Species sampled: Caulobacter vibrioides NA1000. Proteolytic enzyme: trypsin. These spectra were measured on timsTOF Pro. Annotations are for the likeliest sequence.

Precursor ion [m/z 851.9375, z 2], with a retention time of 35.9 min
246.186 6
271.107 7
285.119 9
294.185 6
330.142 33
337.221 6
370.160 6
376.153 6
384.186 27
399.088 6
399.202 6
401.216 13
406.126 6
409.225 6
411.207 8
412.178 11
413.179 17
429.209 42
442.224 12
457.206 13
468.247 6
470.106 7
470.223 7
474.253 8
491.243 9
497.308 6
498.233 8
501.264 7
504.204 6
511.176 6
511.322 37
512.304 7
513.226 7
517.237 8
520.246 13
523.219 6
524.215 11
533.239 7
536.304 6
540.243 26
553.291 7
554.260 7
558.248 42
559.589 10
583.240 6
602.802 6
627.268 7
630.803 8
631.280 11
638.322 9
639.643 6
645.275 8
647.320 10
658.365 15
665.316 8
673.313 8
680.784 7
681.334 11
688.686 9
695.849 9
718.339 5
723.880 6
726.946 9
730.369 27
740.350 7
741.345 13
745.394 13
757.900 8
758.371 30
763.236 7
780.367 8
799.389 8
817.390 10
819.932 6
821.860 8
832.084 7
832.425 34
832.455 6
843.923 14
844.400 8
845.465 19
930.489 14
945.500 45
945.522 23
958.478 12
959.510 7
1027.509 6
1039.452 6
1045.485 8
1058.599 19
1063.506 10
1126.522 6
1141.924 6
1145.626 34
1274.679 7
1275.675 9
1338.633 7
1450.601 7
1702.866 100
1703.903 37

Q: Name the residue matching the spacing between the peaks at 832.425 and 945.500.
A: The separation is 113.075, consistent with leucine or isoleucine (L/I) at residue mass 113.084.

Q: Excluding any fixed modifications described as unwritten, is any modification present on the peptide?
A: Reportable modification: yes; oxidation on M12.

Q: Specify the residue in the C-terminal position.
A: Lysine [K].

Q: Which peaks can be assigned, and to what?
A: y5 511.322, y6 +M(ox) 658.365, y7 +S 745.394, y8 +S 832.425, y9 +L 945.500, y10 +I 1058.599, y11 +S 1145.626, y12 +E 1274.679, b4 330.142, b5 +V 429.209, b6 +E 558.248, b7 +S 645.275, b8 +I 758.371, b10 +LS 958.478, b5-H2O 411.207, b5-NH3 412.178, b6-H2O 540.243, b7-H2O 627.268, b8-H2O 740.350, b8-NH3 741.345, b11-H2O 1027.509, a5 401.216, a10 930.489, precursor 1702.866, y12+i 1275.675

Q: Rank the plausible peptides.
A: TGGNVESILSSM(ox)PPAVK
Match confidence: 99%

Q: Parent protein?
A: Oxygen-dependent coproporphyrinogen-III oxidase (hemF, B8GZX1), residues 272 to 288.

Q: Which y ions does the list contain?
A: y5, y6, y7, y8, y9, y10, y11 and y12.

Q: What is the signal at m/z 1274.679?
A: m/z 1274.679 = y12; the last 12 residues (ESILSSMPPAVK), charge 1+.

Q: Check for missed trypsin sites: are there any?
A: Zero missed sites.